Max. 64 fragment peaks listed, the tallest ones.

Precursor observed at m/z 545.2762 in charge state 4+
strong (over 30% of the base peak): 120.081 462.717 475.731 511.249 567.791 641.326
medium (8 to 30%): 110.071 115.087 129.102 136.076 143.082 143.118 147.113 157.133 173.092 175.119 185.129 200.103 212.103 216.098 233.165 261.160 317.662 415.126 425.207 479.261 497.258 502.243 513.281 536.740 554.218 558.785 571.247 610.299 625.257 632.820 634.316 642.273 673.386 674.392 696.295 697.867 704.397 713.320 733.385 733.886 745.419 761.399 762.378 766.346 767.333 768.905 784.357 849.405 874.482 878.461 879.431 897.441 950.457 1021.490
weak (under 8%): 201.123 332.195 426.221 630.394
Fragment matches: 175.12 y(1); 426.22 y(3); 497.26 y(4); 634.32 y(5); 317.66 y(5)++; 762.38 y(7); 849.41 y(8); 425.21 y(8)++; 950.46 y(9); 475.73 y(9)++; 1021.49 y(10); 511.25 y(10)++; 567.79 y(11)++; 641.33 y(12)++; 697.87 y(13)++; 733.39 y(14)++; 768.91 y(15)++; 143.08 b(2); 200.10 b(3); 571.25 b(7); 713.32 b(9); 784.36 b(10); 897.44 b(11); 502.24 y(10)-H2O++; 558.79 y(11)-H2O++; 554.22 b(7)-NH3; 625.26 b(8)-NH3; 696.30 b(9)-NH3; 766.35 b(10)-H2O; 767.33 b(10)-NH3; 879.43 b(11)-H2O; 115.09 a(2); 157.13 int AL-CO; 173.09 int AT; 185.13 int AL; 216.10 int SGA; 233.17 int LF-CO; 261.16 int LF; 332.20 int ALF; 110.07 immonium H; 120.08 immonium F; 733.89 y(14)++ 13C
Potential peptides: {"AAGAGNEAAALFLATSGAHANHR": 0.99}
Formula: C92H144N32O30; Calculated mass: 2177.0726 Da; Precursor mass error: +1.4 ppm; Share of listed intensity explained: 77%; Bond coverage: 16 of 22; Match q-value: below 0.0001; Source protein: Rabankyrin-5 (Ankfy1, Q810B6); Protein positions: 465-487; Observed mass: 2177.076 Da; Residues whose order the peaks leave open: A4-E7, G17-A18, N21-H22

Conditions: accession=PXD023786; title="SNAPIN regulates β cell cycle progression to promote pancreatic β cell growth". Taxon: Mus musculus. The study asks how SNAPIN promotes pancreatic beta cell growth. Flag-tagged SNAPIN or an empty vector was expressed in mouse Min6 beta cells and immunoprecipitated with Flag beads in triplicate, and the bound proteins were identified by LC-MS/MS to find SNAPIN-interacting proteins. The sample: strain: Min6; material: pancreatic beta cell line cells; treatment: anti-Flag pull-down; extract: Flag immunoprecipitation eluate. The proteins underwent trypsin digestion. Fragmentation: HCD; instrument: Orbitrap Fusion Lumos.